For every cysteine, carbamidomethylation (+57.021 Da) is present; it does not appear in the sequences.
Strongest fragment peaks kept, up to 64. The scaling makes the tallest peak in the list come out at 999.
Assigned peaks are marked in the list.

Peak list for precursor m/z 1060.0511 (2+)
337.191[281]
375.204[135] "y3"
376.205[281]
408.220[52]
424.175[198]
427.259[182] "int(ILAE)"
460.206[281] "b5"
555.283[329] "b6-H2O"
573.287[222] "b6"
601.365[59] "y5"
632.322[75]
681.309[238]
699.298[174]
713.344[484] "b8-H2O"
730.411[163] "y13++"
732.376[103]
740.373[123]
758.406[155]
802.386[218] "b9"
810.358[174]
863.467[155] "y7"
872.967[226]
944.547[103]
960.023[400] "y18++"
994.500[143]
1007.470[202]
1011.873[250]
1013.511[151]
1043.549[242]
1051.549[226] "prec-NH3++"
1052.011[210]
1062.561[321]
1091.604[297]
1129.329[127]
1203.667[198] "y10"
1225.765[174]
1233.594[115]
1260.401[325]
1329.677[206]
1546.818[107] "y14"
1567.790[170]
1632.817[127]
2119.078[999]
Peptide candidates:
- AEASTISAANLNLDFILAER | 90%
Mods: none
Share of listed intensity explained: 34%
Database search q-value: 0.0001
Source protein: RagB/SusD domain protein (Fjoh_1406, A5FK32)
Species: Flavobacterium johnsoniae
Precursor neutral mass: 2118.088 Da

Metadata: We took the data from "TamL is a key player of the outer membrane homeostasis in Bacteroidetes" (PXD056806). organism=Flavobacterium johnsoniae. Experimental condition: medium: CYE medium. The peptides come from proteins digested with trypsin. Recorded on timsTOF Pro.